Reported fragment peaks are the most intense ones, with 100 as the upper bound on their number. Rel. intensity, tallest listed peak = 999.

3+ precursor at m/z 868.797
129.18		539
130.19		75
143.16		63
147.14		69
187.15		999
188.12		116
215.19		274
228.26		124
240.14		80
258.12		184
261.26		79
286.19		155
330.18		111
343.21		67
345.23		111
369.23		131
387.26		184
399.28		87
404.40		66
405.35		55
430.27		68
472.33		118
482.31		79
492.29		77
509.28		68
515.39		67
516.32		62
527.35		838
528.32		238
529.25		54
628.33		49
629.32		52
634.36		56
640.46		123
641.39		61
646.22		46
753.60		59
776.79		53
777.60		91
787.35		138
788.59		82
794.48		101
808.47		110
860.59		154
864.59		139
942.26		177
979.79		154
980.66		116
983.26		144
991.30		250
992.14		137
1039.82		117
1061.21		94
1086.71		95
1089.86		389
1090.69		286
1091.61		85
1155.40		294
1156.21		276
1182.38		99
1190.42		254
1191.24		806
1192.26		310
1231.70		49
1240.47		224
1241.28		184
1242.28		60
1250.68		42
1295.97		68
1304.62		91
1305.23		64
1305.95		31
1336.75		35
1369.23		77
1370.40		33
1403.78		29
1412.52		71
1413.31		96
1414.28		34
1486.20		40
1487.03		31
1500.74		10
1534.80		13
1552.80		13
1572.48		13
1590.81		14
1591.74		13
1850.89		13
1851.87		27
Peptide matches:
  VKGEILLEEEKSTDFVFIPPEGK, firm
Modifications: none; Elemental formula: C120H190N26O38; Bond coverage: 7 of 22; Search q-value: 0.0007; Residues whose order the peaks leave open: V1-K2, E4-L7, E8-K11, S12-V16, F17-P19, P20-G22
Interpreted peaks: 187.15 is y2-NH3; 527.35 is y5 or b5; 129.18 is y1-H2O; 983.26 is y17(2+) or b17(2+); 864.59 is b8-H2O; 787.35 is y7; 228.26 is b2; 640.46 is y6 or b6; 1039.82 is b18(2+) or y18(2+); 777.60 is b14-H2O(2+); 147.14 is y1; 430.27 is y4; 143.16 is b3(2+); 753.60 is b7; 1231.70 is y11-H2O; 1250.68 is b11-H2O; 1336.75 is y12; 1851.87 is y16

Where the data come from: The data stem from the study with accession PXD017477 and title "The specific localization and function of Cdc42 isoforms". Sample source (organism): Homo sapiens. Enzyme: trypsin. Measured on Orbitrap Fusion (HCD). The fragment scans are low resolution (about ±0.5 m/z).